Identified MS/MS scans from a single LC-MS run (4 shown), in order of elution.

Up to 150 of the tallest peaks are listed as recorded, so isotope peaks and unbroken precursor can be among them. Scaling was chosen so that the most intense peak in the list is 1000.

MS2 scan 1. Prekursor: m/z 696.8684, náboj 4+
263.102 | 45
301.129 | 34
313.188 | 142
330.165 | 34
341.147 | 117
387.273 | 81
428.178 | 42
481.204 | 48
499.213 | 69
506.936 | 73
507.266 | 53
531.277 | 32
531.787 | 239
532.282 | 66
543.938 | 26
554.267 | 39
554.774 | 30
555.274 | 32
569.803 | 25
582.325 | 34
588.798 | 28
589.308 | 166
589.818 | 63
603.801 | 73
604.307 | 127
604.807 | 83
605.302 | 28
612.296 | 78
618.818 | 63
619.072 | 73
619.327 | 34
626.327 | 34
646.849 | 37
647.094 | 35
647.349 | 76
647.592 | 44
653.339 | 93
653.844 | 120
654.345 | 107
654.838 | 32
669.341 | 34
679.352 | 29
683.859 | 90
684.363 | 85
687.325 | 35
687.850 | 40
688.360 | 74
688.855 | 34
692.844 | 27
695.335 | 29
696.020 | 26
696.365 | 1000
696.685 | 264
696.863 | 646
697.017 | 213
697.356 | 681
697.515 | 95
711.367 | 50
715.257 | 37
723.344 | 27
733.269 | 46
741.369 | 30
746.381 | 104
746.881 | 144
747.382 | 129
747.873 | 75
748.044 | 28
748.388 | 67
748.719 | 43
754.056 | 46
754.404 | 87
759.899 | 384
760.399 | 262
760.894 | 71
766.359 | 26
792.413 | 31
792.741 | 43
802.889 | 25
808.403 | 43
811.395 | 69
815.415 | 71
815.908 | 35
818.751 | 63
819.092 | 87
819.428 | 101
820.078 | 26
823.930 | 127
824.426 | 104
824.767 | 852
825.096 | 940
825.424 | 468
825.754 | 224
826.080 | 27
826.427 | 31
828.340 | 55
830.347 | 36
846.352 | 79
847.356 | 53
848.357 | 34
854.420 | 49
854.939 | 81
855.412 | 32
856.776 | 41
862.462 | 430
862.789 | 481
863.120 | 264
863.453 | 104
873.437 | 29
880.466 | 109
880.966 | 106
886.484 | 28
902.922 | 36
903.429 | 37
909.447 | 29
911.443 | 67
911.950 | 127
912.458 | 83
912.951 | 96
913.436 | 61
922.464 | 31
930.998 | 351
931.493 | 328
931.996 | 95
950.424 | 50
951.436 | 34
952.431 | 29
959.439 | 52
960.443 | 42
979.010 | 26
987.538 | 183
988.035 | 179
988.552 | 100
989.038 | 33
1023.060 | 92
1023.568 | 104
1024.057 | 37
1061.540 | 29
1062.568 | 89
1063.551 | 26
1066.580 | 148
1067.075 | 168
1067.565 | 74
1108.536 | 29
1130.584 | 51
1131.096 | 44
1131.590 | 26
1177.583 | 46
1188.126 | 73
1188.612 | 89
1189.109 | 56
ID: AQLPDQSAITLQPEDKVRYEDLVR (confidence 99%)
Matched intensity: 49%
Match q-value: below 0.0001
From protein: Biopolymer transport protein, ExbD/TolR family (MXAN_6861, Q1CX95)
Explained peaks: 825.096 [y(21)(3+)+i], 824.767 [y(21)(3+)], 862.789 [y(22)(3+)+i], 825.424 [y(21)(3+)+2i], 862.462 [y(22)(3+)], 759.899 [y(12)(2+)], 930.998 [y(15)(2+)], 931.493 [y(15)(2+)+i], 863.120 [y(22)(3+)+2i], 760.399 [y(12)(2+)+i], 825.754 [y(21)(3+)+3i], 987.538 [y(16)(2+)], 988.035 [y(16)(2+)+i], 1067.075 [y(18)(2+)+i], 1066.580 [y(18)(2+)], 313.188 [b(3)], 823.930 [y(13)(2+)], 341.147 [PDQ internal], 880.466 [y(14)(2+)], 880.966 [y(14)(2+)+i], 1023.568 [y(17)(2+)+i], 824.426 [y(13)(2+)+i], 863.453 [y(22)(3+)+3i], 931.996 [y(15)(2+)+2i], 653.339 [b(6)], 1023.060 [y(17)(2+)], 387.273 [y(3)], 612.296 [PDQSAI internal], 647.349 [y(22)(4+)+i], 1188.126 [y(20)(2+)], 506.936 [y(12)(3+)], 815.415 [y(13)-17(2+)], 760.894 [y(12)(2+)+2i], 499.213 [PDQSA internal], 811.395 [b(8)], 507.266 [y(12)(3+)+i], 1130.584 [y(19)(2+)], 711.367 [y(11)(2+)], 754.056 [y(19)(3+)], 1131.096 [y(19)(2+)+i], 792.741 [y(20)(3+)+i], 428.178 [PDQS internal], 646.849 [y(10)(2+)], 647.094 [y(22)(4+)], 922.464 [y(15)-17(2+)], 792.413 [y(20)(3+)], 723.344 [b(7)-17], 979.010 [y(16)-17(2+)], 1131.590 [y(19)(2+)+2i]

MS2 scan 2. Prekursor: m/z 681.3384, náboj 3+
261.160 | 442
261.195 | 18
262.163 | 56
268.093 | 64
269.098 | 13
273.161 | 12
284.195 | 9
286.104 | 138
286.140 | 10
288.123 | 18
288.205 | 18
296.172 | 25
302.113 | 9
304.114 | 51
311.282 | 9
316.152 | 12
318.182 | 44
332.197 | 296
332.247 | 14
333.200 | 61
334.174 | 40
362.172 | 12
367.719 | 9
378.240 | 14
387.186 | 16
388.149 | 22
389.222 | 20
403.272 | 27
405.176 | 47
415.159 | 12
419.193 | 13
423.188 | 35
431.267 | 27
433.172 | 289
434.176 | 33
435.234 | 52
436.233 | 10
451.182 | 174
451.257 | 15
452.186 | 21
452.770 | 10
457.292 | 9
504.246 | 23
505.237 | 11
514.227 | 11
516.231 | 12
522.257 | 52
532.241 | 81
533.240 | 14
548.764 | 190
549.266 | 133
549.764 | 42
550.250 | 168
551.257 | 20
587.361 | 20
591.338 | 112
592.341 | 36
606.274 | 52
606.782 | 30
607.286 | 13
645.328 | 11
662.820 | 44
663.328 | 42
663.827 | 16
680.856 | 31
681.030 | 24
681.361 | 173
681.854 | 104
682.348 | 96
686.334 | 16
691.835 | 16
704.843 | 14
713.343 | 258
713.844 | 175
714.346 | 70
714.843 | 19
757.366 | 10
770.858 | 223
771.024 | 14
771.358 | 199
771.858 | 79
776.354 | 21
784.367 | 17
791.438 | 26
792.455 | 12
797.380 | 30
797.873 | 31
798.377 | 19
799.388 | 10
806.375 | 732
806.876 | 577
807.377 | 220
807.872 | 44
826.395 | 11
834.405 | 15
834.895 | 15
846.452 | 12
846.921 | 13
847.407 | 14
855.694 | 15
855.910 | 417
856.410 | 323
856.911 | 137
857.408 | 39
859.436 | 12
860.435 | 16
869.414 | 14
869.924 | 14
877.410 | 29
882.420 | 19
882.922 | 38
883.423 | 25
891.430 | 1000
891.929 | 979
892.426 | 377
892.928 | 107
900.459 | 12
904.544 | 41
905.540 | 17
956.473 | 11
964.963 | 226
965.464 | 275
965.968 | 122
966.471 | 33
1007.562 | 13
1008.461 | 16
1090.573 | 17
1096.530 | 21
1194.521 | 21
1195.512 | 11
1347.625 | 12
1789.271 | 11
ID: IFAVADTLDAMTSDRPYR (confidence 99%)
Matched intensity: 78%
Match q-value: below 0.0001
From protein: Response regulator (MXAN_4232, Q1D4L6)
Explained peaks: 891.430 [y(16)(2+)], 891.929 [y(16)(2+)+i], 806.375 [y(14)(2+)], 806.876 [y(14)(2+)+i], 261.160 [b(2)], 855.910 [y(15)(2+)], 892.426 [y(16)(2+)+2i], 856.410 [y(15)(2+)+i], 332.197 [b(3)], 965.464 [y(17)(2+)+i], 713.343 [y(12)(2+)], 964.963 [y(17)(2+)], 770.858 [y(13)(2+)], 807.377 [y(14)(2+)+2i], 771.358 [y(13)(2+)+i], 548.764 [y(9)(2+)], 713.844 [y(12)(2+)+i], 286.104 [TSD-18 internal], 856.911 [y(15)(2+)+2i], 549.266 [y(9)(2+)+i], 965.968 [y(17)(2+)+2i], 591.338 [y(4)], 892.928 [y(16)(2+)+3i], 771.858 [y(13)(2+)+2i], 714.346 [y(12)(2+)+2i], 333.200 [b(3)+i], 262.163 [b(2)+i], 435.234 [y(3)], 606.274 [y(10)(2+)], 304.114 [TSD internal], 662.820 [y(11)(2+)], 318.182 [FAV internal], 807.872 [y(14)(2+)+3i], 549.764 [y(9)(2+)+2i], 857.408 [y(15)(2+)+3i], 882.922 [y(16)-17(2+)], 592.341 [y(4)+i], 966.471 [y(17)(2+)+3i], 877.410 [y(7)-17], 403.272 [a(4)], 431.267 [b(4)], 296.172 [y(4)(2+)], 883.423 [y(16)-17(2+)+i], 1194.521 [y(10)-17], 1096.530 [y(9)], 389.222 [FAVA internal], 714.843 [y(12)(2+)+3i], 882.420 [y(16)-18(2+)], 387.186 [VADT internal], 1008.461 [y(8)-17], 286.140 [VAD internal], 436.233 [y(3)+i]

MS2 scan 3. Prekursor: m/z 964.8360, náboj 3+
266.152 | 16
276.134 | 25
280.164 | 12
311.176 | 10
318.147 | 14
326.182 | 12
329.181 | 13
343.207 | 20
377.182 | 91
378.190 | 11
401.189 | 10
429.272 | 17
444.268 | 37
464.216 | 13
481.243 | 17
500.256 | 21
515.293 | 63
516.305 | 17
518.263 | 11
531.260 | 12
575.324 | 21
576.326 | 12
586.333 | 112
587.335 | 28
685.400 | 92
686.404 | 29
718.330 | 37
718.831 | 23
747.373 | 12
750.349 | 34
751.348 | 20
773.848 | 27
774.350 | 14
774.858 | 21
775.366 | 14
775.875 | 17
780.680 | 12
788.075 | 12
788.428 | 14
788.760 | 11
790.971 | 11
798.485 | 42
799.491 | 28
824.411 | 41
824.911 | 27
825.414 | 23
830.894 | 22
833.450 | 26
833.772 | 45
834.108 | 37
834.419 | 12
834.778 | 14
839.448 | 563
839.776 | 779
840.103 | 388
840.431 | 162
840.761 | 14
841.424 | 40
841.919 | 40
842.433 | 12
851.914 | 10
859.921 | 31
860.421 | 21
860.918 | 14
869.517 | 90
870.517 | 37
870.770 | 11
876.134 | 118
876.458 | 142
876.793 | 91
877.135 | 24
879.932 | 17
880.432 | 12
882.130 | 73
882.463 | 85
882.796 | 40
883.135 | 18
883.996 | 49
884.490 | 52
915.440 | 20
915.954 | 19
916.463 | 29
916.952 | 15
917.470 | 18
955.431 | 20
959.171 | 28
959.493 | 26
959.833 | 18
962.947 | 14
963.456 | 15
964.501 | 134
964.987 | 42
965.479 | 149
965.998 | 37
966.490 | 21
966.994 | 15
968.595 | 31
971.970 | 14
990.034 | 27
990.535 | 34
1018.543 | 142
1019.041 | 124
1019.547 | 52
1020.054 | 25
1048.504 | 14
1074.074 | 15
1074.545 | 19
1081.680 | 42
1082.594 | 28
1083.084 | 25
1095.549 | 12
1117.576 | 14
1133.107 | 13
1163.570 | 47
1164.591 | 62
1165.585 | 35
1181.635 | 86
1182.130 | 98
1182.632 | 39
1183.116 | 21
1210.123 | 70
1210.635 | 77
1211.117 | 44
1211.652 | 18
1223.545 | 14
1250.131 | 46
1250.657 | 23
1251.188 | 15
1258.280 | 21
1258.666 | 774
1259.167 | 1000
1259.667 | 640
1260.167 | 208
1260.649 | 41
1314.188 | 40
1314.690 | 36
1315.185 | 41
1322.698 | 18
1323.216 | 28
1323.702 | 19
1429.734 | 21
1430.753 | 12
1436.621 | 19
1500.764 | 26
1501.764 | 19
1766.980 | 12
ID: TFQPGPTQGPDGERVEDLVALVAATPAR (confidence 99%)
Matched intensity: 73%
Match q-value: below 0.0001
From protein: Carboxylate--amine ligase (MXAN_2939, Q1D874)
Explained peaks: 1259.167 [y(25)(2+)+i], 839.776 [y(25)(3+)+i], 1258.666 [y(25)(2+)], 1259.667 [y(25)(2+)+2i], 839.448 [y(25)(3+)], 840.103 [y(25)(3+)+2i], 1260.167 [y(25)(2+)+3i], 840.431 [y(25)(3+)+3i], 1018.543 [y(20)(2+)], 1019.041 [y(20)(2+)+i], 586.333 [y(6)], 1182.130 [y(23)(2+)+i], 685.400 [y(7)], 377.182 [b(3)], 869.517 [y(9)], 1181.635 [y(23)(2+)], 882.463 [y(26)(3+)+i], 1210.635 [y(24)(2+)+i], 882.130 [y(26)(3+)], 1210.123 [y(24)(2+)], 515.293 [y(5)], 1019.547 [y(20)(2+)+2i], 884.490 [y(17)(2+)+i], 883.996 [y(17)(2+)], 1250.131 [y(25)-17(2+)], 798.485 [y(8)], 1081.680 [y(11)], 1315.185 [y(26)-17(2+)+2i], 1314.188 [y(26)-17(2+)], 882.796 [y(26)(3+)+2i], 1182.632 [y(23)(2+)+2i], 870.517 [y(9)+i], 1314.690 [y(26)-17(2+)+i], 990.535 [y(19)(2+)+i], 968.595 [y(10)], 686.404 [y(7)+i], 799.491 [y(8)+i], 587.335 [y(6)+i], 959.171 [parent-17(3+)], 1082.594 [y(21)(2+)], 990.034 [y(19)(2+)], 276.134 [FQ internal], 1020.054 [y(20)(2+)+3i], 343.207 [y(3)], 1322.698 [y(26)(2+)], 883.135 [y(26)(3+)+3i], 481.243 [PGPTQ internal], 775.875 [b(15)-17(2+)], 1074.074 [y(21)-17(2+)], 963.456 [b(18)(2+)+i], 962.947 [b(18)(2+)], 1133.107 [y(22)(2+)], 1095.549 [b(21)-18(2+)], 1766.980 [y(17)], 326.182 [y(3)-17], 531.260 [b(5)], 790.971 [y(15)(2+)]

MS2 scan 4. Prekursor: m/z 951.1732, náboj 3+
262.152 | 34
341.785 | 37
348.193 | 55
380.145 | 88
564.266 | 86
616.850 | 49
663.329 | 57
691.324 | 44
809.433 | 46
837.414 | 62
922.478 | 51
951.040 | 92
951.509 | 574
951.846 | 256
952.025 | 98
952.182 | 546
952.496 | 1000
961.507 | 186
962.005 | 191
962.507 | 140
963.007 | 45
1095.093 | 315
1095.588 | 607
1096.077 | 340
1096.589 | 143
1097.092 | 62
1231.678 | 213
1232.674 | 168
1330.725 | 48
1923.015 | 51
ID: AIYTDVPGIPYTTEVPLVGGLDYNKR (confidence 90%)
Matched intensity: 39%
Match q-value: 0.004
From protein: Lipoprotein (MXAN_2277, Q1DA25)
Explained peaks: 1095.588 [y(20)(2+)+i], 1095.093 [y(20)(2+)], 1231.678 [y(11)], 962.005 [y(17)(2+)+i], 961.507 [y(17)(2+)], 1232.674 [y(11)+i], 962.507 [y(17)(2+)+2i], 380.145 [YTD internal], 564.266 [b(5)], 663.329 [b(6)], 348.193 [b(3)], 922.478 [y(8)], 963.007 [y(17)(2+)+3i]

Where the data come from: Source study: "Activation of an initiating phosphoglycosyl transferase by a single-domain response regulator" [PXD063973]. Organism: Myxococcus xanthus DK 1622. The study asks how the phosphorylated single-domain response regulator EpsW activates exopolysaccharide biosynthesis in Myxococcus xanthus. It compares whole-cell proteomes of an epsW deletion mutant and wild type, and uses MiniTurbo proximity labelling (mTurbo-EpsW versus an sfGFP-mTurbo control) in wild type, difE and difD difG mutant backgrounds to find EpsW interaction partners. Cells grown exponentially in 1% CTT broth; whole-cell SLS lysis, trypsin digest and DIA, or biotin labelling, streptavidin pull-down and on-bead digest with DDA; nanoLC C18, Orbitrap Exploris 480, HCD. Enzyme used for proteolysis: trypsin. Precursors were fragmented using HCD; instrument: Orbitrap Exploris 480.